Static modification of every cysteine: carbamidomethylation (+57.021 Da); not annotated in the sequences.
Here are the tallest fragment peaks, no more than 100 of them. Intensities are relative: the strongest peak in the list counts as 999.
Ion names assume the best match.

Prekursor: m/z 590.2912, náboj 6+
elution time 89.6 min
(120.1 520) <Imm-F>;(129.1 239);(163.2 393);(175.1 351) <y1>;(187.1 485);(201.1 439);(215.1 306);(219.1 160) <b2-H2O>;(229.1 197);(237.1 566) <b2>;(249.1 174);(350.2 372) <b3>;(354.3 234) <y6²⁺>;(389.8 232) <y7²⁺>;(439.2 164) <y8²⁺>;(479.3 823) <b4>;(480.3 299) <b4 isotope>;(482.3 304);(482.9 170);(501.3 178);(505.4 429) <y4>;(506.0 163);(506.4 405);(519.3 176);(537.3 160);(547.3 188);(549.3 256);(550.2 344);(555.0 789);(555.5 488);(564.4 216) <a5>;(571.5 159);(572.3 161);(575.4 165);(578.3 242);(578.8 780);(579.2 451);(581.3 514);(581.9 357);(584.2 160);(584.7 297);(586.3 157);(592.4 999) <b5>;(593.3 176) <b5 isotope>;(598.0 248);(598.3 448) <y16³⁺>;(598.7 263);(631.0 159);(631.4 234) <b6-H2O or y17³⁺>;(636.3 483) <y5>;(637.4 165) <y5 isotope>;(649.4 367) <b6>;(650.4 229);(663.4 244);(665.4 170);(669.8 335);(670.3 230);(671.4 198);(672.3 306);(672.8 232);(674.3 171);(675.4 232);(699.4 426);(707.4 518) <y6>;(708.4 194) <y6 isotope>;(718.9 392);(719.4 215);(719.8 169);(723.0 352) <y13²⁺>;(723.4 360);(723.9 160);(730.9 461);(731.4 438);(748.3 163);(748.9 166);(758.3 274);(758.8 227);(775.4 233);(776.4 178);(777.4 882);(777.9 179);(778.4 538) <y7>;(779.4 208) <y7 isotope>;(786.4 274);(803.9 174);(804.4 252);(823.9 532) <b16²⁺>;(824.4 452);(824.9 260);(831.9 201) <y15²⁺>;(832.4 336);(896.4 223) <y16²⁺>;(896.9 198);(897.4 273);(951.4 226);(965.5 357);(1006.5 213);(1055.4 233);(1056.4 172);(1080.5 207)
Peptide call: VHIEIGPDGRVTGEADVEFATHEEAVAAMSKDR
P(correct): 0.99
Molecular formula: C150H238N44O53S
Monoisotopic mass: 3535.7002 Da
Backbone bonds with an ion: 15 of 32
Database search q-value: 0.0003
Protein: Heterogeneous nuclear ribonucleoprotein F (HNRNPF, P52597)
Protein positions: 317-349
Species: Homo sapiens

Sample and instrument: The sample originates from Homo sapiens. Cleavage enzyme: trypsin. MS/MS on Orbitrap Fusion Lumos, fragmentation by HCD. Fragment tolerance: 0.5 m/z.